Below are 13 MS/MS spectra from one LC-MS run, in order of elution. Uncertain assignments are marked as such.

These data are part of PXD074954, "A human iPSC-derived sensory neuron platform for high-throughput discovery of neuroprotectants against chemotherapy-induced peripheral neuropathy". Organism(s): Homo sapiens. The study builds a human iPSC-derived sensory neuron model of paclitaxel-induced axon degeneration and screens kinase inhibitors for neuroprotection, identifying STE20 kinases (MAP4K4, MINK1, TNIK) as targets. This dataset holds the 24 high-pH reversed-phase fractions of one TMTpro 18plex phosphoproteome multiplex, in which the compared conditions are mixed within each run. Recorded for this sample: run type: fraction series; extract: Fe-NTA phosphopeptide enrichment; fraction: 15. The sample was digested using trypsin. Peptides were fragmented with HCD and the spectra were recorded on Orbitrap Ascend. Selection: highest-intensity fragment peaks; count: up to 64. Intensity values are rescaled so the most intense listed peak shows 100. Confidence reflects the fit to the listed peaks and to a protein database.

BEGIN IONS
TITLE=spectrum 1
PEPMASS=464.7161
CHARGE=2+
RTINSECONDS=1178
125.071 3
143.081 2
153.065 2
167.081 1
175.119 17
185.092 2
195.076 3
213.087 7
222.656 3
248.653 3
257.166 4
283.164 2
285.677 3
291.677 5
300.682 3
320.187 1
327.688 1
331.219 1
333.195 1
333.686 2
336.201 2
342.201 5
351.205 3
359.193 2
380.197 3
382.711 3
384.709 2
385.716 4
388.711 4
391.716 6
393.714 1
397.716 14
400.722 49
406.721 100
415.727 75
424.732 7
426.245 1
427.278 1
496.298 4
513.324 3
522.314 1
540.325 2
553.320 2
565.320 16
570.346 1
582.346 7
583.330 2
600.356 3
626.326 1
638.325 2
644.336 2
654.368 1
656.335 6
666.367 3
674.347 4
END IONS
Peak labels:
y(1)	175.12
y(2)	331.22
y(3)-NH3	427.28
y(4)-H3PO4	513.32
y(4)-H3PO4++	257.17
y(5)-H3PO4	600.36
y(5)-H3PO4++	300.68
y(6)-H3PO4++	351.21
b(2)-H2O	213.09
b(6)-H3PO4	656.34
precursor-H3PO4++	415.73
Plausible peptides:
* (ac)-STSS(ph)LRR (very strong)

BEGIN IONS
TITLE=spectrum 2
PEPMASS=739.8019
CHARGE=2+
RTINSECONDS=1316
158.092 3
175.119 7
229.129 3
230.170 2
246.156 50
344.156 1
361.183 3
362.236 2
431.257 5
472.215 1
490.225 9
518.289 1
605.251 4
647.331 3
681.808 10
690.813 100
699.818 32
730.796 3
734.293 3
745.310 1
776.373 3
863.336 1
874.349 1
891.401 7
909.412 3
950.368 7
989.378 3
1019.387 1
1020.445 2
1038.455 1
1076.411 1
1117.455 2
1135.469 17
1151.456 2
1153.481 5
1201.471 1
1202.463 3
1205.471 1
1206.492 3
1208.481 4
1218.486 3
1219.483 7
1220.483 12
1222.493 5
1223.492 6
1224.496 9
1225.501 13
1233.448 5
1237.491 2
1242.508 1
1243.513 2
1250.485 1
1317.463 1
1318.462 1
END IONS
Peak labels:
y(1)	175.12
y(2)	246.16
y(3)	361.18
y(4)	490.23
y(5)	605.25
y(6)	734.29
y(7)	863.34
y(8)	950.37
b(1)	362.24
b(4)	745.31
b(5)	874.35
b(6)	989.38
b(8)	1233.45
y(1)-NH3	158.09
y(2)-NH3	229.13
y(3)-NH3	344.16
y(4)-H2O	472.22
y(9)-H3PO4	1019.39
b(2)-H3PO4	431.26
b(3)-H3PO4	518.29
b(4)-H3PO4	647.33
b(5)-H3PO4	776.37
b(6)-H3PO4	891.40
b(7)-H3PO4	1020.45
b(8)-H3PO4	1135.47
precursor-H3PO4++	690.81
precursor-H2O++	730.80
Plausible peptides:
* (tmtpro)-GS(ph)SEEDEDAR (very strong)

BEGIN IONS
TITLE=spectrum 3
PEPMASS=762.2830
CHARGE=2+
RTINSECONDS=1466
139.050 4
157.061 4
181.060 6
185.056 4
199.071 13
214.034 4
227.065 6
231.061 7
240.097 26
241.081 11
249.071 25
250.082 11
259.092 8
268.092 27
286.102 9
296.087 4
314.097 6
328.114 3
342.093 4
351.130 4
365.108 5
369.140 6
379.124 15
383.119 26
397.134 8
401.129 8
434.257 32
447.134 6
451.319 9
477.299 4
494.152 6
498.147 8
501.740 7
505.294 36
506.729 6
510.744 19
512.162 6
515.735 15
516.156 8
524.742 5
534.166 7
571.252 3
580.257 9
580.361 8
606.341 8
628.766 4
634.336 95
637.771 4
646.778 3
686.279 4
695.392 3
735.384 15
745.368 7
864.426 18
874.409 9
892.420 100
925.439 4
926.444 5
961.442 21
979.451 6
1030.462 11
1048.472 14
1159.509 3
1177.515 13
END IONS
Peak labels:
y(2)	249.07
b(1)	434.26
b(2)	505.29
b(3)	634.34
b(5)	892.42
b(6)	979.45
y(2)-H2O	231.06
y(4)-H3PO4	447.13
y(5)-H3PO4	534.17
b(4)-H2O	745.37
b(5)-H2O	874.41
b(6)-H2O	961.44
b(7)-H3PO4	1048.47
b(8)-H3PO4	1177.52
a(2)	477.30
a(3)	606.34
a(5)	864.43
internal EE-H2O	241.08
internal EE	259.09
Plausible peptides:
* (tmtpro)-EAEEESS(ph)EDD (strong)

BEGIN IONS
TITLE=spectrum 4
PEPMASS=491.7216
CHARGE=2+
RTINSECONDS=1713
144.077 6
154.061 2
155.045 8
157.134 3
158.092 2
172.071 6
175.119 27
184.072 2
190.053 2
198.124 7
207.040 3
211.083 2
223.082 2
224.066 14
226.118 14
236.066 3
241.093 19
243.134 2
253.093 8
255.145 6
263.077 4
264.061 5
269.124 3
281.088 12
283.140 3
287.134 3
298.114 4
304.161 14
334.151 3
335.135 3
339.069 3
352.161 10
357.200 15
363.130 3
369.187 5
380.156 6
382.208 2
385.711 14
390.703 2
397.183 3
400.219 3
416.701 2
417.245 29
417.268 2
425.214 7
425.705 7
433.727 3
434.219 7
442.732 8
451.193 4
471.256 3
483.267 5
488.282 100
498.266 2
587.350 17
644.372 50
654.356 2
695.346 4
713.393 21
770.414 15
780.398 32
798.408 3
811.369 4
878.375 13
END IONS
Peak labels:
y(1)	175.12
y(2)	304.16
y(3)	417.25
y(4)	488.28
y(1)-NH3	158.09
y(2)-NH3	287.13
y(3)-NH3	400.22
y(4)-NH3	471.26
b(3)-H3PO4	397.18
precursor-H3PO4++	442.73
Plausible peptides:
* (ac)-RES(ph)AIER (weak)

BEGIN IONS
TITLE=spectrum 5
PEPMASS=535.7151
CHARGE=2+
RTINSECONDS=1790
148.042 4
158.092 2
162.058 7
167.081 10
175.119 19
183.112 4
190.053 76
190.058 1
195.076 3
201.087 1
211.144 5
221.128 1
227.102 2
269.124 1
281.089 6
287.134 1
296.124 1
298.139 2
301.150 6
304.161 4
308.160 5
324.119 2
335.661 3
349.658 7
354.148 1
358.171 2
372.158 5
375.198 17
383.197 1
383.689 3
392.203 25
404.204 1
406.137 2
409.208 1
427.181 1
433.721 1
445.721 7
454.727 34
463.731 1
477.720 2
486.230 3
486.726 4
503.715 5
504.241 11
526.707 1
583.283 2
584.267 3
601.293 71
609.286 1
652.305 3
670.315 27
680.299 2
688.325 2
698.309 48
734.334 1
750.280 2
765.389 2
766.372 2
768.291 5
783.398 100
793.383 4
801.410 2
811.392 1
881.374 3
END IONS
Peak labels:
y(1)	175.12
y(2)	304.16
y(3)	375.20
y(4)	504.24
y(5)	601.29
y(5)++	301.15
y(6)	768.29
y(7)	881.37
b(1)	190.05
y(1)-NH3	158.09
y(2)-NH3	287.13
y(3)-NH3	358.17
y(4)-H2O	486.23
y(5)-H2O	583.28
y(5)-NH3	584.27
y(6)-H3PO4	670.32
y(6)-H2O	750.28
y(6)-H3PO4++	335.66
y(7)-H3PO4	783.40
y(7)-H3PO4++	392.20
b(3)-H3PO4	372.16
b(3)-CH4SO	406.14
a(1)	162.06
precursor-H3PO4++	486.73
precursor-CH4SO++	503.72
precursor-H2O++	526.71
internal EA	201.09
internal PE	227.10
internal LS(ph)	281.09
internal PEA	298.14
internal PEAE	427.18
Plausible peptides:
* (ac)-M(ox)LS(ph)PEAER (very strong)

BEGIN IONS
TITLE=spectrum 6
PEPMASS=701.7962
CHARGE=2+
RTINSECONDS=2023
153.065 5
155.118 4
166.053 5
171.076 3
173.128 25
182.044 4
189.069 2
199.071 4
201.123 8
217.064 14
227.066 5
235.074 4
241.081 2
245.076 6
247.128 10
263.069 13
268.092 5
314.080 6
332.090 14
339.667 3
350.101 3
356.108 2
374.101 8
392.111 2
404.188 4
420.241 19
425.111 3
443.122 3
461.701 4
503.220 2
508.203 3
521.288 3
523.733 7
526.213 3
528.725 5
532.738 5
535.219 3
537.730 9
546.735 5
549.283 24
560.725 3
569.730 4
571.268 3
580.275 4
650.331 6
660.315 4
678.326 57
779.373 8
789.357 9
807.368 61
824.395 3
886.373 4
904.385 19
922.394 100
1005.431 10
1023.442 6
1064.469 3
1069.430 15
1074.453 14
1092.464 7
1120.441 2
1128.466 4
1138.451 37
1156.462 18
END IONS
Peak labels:
y(2)	247.13
b(1)	420.24
b(2)	549.28
b(3)	678.33
b(4)	807.37
b(5)	922.39
b(6)	1069.43
b(7)	1156.46
b(3)-H2O	660.32
b(4)-H2O	789.36
b(5)-H2O	904.39
b(6)-CH4SO	1005.43
b(7)-CH4SO	1092.46
b(7)-H2O	1138.45
a(2)	521.29
a(3)	650.33
a(4)	779.37
a(7)	1128.47
internal SL-CO	173.13
internal SL	201.12
internal M(ox)S-H2O	217.06
internal ED-H2O	227.07
internal M(ox)S	235.07
internal ED	245.08
internal DM(ox)	263.07
internal DM(ox)S-H2O	332.09
internal DM(ox)S	350.10
internal EDM(ox)-H2O	374.10
internal EDM(ox)	392.11
Plausible peptides:
* (tmtpro)-DEEEDM(ox)SLD (very strong)

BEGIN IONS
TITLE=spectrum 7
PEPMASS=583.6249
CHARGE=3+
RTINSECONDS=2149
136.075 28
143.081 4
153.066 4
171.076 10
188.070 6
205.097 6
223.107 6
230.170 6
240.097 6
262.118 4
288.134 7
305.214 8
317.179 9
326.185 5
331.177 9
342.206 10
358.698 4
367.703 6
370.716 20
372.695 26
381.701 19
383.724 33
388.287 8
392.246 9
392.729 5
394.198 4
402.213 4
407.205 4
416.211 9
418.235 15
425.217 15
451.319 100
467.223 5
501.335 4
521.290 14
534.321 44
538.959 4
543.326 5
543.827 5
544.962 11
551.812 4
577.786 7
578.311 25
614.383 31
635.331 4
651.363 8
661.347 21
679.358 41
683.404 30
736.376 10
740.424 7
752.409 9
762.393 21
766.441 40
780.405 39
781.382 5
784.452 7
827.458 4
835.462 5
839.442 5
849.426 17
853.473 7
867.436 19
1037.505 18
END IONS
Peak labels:
y(1)	451.32
y(2)	614.38
y(3)	781.38
b(1)	392.25
b(2)	521.29
b(3)	578.31
b(4)	679.36
b(5)	780.41
b(6)	867.44
y(3)-H3PO4	683.40
y(3)-H3PO4++	342.21
y(4)-H3PO4	784.45
y(4)-H3PO4++	392.73
b(4)-H2O	661.35
b(5)-H2O	762.39
b(6)-H2O	849.43
b(8)-H3PO4	1037.51
a(4)	651.36
a(5)	752.41
a(6)	839.44
imm(Y)	136.08
intact tag	305.21
Plausible peptides:
* (tmtpro)-SEGTTSTS(ph)YK(tmtpro) (very strong)

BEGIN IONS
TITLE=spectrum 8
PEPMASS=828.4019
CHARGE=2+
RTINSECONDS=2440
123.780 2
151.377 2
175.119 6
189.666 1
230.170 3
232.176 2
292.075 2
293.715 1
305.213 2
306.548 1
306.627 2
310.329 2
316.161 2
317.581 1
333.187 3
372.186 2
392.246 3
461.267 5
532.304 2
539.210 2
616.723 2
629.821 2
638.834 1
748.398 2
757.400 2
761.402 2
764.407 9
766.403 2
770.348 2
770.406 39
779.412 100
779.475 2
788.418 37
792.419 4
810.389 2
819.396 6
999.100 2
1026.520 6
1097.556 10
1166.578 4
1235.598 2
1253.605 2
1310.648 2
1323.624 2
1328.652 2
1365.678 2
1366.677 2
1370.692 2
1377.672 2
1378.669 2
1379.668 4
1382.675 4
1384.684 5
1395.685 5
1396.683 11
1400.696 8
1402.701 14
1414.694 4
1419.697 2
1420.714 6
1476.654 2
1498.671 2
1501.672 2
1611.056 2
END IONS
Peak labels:
y(1)	175.12
y(3)	333.19
y(8)	792.42
y(10)	1026.52
y(11)	1097.56
b(1)	392.25
b(10)	1323.62
y(3)-NH3	316.16
y(12)-H3PO4	1166.58
b(2)-H3PO4	461.27
b(3)-H3PO4	532.30
b(5)-H3PO4	766.40
precursor-H3PO4++	779.41
precursor-H2O++	819.40
intact tag	305.21
Plausible peptides:
* (tmtpro)-SS(ph)ASFSTTAVSAR (moderate)

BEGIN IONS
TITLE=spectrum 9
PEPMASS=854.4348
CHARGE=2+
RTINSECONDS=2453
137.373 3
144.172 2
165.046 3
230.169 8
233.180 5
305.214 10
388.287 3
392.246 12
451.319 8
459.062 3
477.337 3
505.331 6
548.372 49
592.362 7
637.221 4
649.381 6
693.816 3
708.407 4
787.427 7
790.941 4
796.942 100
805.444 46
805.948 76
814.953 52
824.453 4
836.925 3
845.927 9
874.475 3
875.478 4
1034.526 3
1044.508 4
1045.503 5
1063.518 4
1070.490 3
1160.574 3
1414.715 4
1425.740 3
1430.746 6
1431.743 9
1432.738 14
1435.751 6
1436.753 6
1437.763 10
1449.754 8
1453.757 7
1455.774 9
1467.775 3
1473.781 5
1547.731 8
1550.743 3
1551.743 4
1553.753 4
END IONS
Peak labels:
y(1)	451.32
y(2)	548.37
y(3)	708.41
y(4)	805.44
b(1)	392.25
b(2)	505.33
b(3)	592.36
b(4)	649.38
y(5)-H3PO4	874.48
a(2)	477.34
precursor-NH3++	845.93
intact tag	305.21
y(5)-H3PO4 M+1	875.48
Plausible peptides:
* (tmtpro)-SLSGSS(ph)PC(cam)PK(tmtpro) (strong)
* (tmtpro)-SLSGS(ph)SPC(cam)PK(tmtpro) (very weak)
Same sequence; the site is what is uncertain.

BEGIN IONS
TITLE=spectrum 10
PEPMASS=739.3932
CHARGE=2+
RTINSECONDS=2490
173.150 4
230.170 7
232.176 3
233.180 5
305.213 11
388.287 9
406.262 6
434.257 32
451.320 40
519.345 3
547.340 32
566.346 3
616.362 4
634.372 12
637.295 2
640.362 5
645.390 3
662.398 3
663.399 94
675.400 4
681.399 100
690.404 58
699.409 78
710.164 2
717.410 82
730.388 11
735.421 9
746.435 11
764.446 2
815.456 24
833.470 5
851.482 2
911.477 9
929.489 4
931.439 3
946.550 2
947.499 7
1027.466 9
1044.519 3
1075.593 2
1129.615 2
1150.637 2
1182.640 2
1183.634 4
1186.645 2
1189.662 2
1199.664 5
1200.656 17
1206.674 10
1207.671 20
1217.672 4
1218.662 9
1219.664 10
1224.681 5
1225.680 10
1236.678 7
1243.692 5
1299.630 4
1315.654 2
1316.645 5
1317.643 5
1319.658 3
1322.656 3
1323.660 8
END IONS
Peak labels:
y(1)	451.32
y(2)	566.35
y(3)	663.40
y(5)	931.44
y(6)	1044.52
b(1)	434.26
b(2)	547.34
b(3)	634.37
b(6)	1027.47
y(3)-H2O	645.39
y(4)-H3PO4	746.44
y(5)-H3PO4	833.47
y(6)-H3PO4	946.55
b(3)-H2O	616.36
b(4)-H3PO4	717.41
b(6)-H3PO4	929.49
a(1)	406.26
a(2)	519.35
precursor-H3PO4++	690.40
precursor-H2O++	730.39
intact tag	305.21
Plausible peptides:
* (tmtpro)-ELST(ph)PDK(tmtpro) (strong)

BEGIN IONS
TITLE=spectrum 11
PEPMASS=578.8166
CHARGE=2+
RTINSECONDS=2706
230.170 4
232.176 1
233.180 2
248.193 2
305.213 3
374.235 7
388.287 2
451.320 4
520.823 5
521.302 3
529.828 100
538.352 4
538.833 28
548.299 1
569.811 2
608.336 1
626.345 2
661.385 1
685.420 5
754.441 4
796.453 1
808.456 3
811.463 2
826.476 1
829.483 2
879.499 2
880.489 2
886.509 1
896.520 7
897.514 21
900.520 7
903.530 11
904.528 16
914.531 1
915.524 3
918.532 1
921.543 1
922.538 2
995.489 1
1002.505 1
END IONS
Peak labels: -
Plausible peptides: no confident match

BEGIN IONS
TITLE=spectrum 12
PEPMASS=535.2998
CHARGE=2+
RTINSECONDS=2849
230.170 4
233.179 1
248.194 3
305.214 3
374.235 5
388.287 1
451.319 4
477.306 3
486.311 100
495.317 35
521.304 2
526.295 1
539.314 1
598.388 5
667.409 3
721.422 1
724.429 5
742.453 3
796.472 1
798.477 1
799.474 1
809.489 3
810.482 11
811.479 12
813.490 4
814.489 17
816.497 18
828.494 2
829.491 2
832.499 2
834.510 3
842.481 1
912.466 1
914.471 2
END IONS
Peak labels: -
Plausible peptides: none found

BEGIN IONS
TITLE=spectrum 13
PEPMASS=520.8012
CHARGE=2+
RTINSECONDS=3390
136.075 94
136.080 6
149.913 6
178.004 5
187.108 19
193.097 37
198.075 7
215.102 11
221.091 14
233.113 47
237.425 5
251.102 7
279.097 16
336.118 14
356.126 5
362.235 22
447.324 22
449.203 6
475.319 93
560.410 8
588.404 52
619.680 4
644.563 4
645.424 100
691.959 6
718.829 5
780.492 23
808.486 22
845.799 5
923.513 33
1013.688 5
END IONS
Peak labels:
y(2)	233.11
b(1)	362.24
b(2)	475.32
b(3)	588.40
b(4)	645.42
b(5)	808.49
b(6)	923.51
y(2)-H2O	215.10
a(2)	447.32
a(3)	560.41
a(5)	780.49
internal GY-CO	193.10
internal GY	221.09
internal YD-CO	251.10
internal YD	279.10
internal GYD	336.12
internal IGYD	449.20
imm(Y)	136.08
Plausible peptides:
* (tmtpro)-GIIGYDV (strong)